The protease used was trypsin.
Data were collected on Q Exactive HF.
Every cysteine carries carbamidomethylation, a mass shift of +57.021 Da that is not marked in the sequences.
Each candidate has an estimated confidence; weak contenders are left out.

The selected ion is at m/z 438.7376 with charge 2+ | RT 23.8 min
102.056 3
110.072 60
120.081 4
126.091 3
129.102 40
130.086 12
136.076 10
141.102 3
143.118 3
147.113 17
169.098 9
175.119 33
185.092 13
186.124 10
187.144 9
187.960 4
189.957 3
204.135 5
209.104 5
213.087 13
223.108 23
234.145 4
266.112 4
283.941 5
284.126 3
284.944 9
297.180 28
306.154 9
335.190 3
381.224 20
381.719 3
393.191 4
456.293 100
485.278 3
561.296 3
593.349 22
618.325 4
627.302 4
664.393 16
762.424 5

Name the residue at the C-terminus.
That is arginine (R).

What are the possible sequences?
DPAHPALR [very high]

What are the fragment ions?
175.119 y1; 456.293 y4; 593.349 y5; 297.180 y5^2; 664.393 y6; 381.224 y7^2; 213.087 b2; 284.126 b3; 266.112 b3-18; 185.092 a2; 141.102 internal PA-28; 169.098 internal PA; 209.104 internal AH; 306.154 internal PAH; 110.072 immonium H

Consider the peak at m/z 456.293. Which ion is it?
m/z 456.293, ion y4, the last 4 residues (PALR), charge 1+.

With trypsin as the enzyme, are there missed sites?
The peptide contains none.

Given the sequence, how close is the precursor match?
With a calculated m/z of 438.7380, the error comes to -0.8 ppm.

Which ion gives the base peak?
That's y4 at m/z 456.293, in other words the last 4 residues (PALR), charge 1+.